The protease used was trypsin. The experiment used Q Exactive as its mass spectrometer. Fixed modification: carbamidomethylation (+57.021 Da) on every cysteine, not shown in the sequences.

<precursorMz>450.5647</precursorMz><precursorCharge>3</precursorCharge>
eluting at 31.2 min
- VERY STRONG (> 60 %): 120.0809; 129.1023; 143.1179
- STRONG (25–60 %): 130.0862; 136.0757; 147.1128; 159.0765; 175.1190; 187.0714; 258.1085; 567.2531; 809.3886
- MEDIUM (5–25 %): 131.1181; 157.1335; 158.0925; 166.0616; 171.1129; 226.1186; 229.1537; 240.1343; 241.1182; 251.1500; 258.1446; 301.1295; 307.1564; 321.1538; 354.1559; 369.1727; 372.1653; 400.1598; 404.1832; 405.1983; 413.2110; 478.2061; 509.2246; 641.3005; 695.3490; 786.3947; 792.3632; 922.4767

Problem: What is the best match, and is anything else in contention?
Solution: AVDAALNKYNDR - near certain, 99%

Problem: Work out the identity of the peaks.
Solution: immonium Y = 136.0757, a2 = 143.1179, y1-NH3 = 158.0925, b2 = 171.1129, y1 = 175.1190, int DAA = 258.1085, a3 = 258.1446, y6++ = 405.1983, y4 = 567.2531, y5 = 695.3490, y6-NH3 = 792.3632, y6 = 809.3886, y7 = 922.4767

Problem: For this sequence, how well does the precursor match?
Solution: The error is -0.9 ppm, given a calculated m/z of 450.5651.